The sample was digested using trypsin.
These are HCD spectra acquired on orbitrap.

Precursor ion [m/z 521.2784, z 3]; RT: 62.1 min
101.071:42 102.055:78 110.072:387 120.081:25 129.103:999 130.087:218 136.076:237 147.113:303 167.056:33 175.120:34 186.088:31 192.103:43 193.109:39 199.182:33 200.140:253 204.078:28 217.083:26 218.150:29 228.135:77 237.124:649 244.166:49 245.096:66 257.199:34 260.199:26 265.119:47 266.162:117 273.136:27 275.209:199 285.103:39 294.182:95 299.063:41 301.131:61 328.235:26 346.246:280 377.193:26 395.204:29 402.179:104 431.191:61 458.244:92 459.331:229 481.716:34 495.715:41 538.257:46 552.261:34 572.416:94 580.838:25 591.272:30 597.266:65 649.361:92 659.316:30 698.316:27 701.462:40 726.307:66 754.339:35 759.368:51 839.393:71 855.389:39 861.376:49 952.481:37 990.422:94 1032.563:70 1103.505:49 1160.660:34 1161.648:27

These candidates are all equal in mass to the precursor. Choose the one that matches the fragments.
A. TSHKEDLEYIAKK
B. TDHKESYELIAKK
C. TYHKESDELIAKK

The answer is C. b and y ions matched: 7 for A, 14 for B and 19 for C.

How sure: 0.99
Ion assignments: 129.103 y_1-H2O; 237.124 a_2; 110.072 immonium H; 147.113 y_1; 346.246 y_3; 200.140 int. AK; 136.076 immonium Y; 459.331 y_4; 130.087 y_1-NH3; 275.209 y_2; 266.162 int. HK; 402.179 b_3; 990.422 b_8; 572.416 y_5; 649.361 y_11²⁺; 102.055 immonium E; 1032.563 y_9; 301.131 int. YH; 431.191 b_7²⁺; 861.376 b_7; 1103.505 b_9; 265.119 b_2; 495.715 b_8²⁺; 701.462 y_6; 552.261 b_9²⁺; 257.199 y_2-H2O; 1160.660 y_10; 659.316 b_5; 395.204 int. HKE; 273.136 int. YH-CO; 377.193 int. HKE-H2O; 328.235 y_3-H2O; 217.083 int. ES; 580.838 y_10²⁺